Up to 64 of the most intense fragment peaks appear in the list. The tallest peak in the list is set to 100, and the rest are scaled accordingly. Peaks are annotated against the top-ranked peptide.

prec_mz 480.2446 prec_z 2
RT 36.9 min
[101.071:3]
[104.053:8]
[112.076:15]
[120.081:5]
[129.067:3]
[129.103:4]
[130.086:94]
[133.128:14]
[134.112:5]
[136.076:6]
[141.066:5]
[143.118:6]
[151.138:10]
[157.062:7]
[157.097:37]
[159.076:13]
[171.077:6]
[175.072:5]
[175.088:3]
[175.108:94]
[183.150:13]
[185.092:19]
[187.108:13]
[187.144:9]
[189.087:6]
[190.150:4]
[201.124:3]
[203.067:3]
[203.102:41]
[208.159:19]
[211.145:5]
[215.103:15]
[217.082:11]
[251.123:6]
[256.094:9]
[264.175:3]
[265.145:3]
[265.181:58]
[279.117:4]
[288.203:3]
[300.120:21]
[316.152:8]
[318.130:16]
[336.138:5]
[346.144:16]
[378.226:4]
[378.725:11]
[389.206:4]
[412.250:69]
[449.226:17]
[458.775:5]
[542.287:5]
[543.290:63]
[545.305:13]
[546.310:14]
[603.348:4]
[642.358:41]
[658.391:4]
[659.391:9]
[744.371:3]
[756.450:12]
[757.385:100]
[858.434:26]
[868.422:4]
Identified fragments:
y1 +K[+4.0251]	151.138
y2 +G	208.159
y3 +G	265.181
y4 +F	412.250
y5 +M	543.290
y6 +V	642.358
y7 +D	757.385
y8 +T	858.434
b2 +TT	203.102
b3 +D	318.130
y1-H2O	133.128
y1-NH3	134.112
y2-H2O	190.150
b2-H2O	185.092
b3-H2O	300.120
a2	175.108
internal DV-CO	187.108
internal TD-CO	189.087
internal DV	215.103
internal TD	217.082
internal MF-CO	251.123
internal MF	279.117
internal TDV	316.152
internal MFG	336.138
internal DVM	346.144
imm. M	104.053
imm. F	120.081
Interpretation: TTDVMFGGK[+4.0251] (confident)
Bond coverage: 8 of 8; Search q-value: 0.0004; Protein: S-adenosylhomocysteine hydrolase-like protein 1 (AHCYL1, O43865); Residues: 304-312; Species: Homo sapiens; Neutral mass: 958.475 Da; Residues whose order the peaks leave open: none

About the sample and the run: Taxonomy: Homo sapiens. Experimental condition: strain: HAP1; material: cells; dose: 5 µM; time: 4 hours; extract: diGly (ubiquitin remnant) peptide enrichment. The sample was digested using trypsin. Fragmentation: HCD; instrument: Q Exactive Plus.